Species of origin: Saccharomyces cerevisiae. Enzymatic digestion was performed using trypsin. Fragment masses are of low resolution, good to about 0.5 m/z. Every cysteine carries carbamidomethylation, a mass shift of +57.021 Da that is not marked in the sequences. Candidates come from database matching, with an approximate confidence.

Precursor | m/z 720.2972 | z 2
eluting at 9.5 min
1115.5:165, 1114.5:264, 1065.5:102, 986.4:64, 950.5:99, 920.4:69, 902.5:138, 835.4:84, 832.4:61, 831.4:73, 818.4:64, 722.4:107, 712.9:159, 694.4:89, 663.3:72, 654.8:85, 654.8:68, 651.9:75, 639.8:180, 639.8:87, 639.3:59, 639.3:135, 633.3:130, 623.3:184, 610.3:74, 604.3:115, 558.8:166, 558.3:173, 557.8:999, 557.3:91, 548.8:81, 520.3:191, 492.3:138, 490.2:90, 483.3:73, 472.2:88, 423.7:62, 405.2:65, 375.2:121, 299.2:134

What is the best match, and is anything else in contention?
MGADDDTTLDEEK
Assignment confidence: firm
Alternative assignments: none in contention

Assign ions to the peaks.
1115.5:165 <?>, 1114.5:264 <?>, 1065.5:102 <y9>, 986.4:64 <?>, 950.5:99 <y8>, 920.4:69 <b9>, 902.5:138 <b9-H2O>, 835.4:84 <y7>, 832.4:61 <?>, 831.4:73 <?>, 818.4:64 <y7-NH3>, 722.4:107 <?>, 712.9:159 <?>, 694.4:89 <?>, 663.3:72 <?>, 654.8:85 <y12 2+>, 654.8:68 <?>, 651.9:75 <?>, 639.8:180 <?>, 639.8:87 <?>, 639.3:59 <?>, 639.3:135 <?>, 633.3:130 <y5>, 623.3:184 <?>, 610.3:74 <?>, 604.3:115 <?>, 558.8:166 <?>, 558.3:173 <?>, 557.8:999 <?>, 557.3:91 <?>, 548.8:81 <?>, 520.3:191 <y4>, 492.3:138 <?>, 490.2:90 <b5>, 483.3:73 <?>, 472.2:88 <b5-H2O>, 423.7:62 <?>, 405.2:65 <y3>, 375.2:121 <b4>, 299.2:134 <?>